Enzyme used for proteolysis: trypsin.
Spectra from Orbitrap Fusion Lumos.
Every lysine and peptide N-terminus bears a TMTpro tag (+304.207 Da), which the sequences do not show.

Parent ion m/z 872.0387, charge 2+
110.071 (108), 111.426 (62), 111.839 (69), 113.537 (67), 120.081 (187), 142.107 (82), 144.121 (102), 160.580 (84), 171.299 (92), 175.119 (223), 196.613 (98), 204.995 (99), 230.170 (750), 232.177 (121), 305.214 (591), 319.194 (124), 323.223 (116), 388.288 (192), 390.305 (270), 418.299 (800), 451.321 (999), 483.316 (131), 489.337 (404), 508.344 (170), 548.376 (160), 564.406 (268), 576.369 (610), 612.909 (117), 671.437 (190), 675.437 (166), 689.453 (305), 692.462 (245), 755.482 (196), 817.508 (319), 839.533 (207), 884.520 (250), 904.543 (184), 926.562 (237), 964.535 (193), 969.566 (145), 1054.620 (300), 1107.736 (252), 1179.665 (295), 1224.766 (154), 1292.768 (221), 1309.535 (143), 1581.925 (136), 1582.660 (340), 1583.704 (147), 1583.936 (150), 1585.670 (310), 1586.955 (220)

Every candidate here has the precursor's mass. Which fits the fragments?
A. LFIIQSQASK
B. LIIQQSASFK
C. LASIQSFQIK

(C)
Looking at matched b and y ions, we get 3 for A, 3 for B and 14 for C.

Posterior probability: 99%
Peak labels:
- 451.32: y1
- 418.30: b1
- 576.37: b3
- 305.21: intact tag
- 489.34: b2
- 817.51: b5
- 689.45: b4
- 1054.62: y6
- 1179.67: b8
- 390.31: a1
- 564.41: y2
- 692.46: y3
- 926.56: y5
- 1292.77: b9
- 839.53: y4
- 671.44: b4-H2O
- 120.08: imm(F)
- 904.54: b6
- 675.44: y3-NH3
- 548.38: a3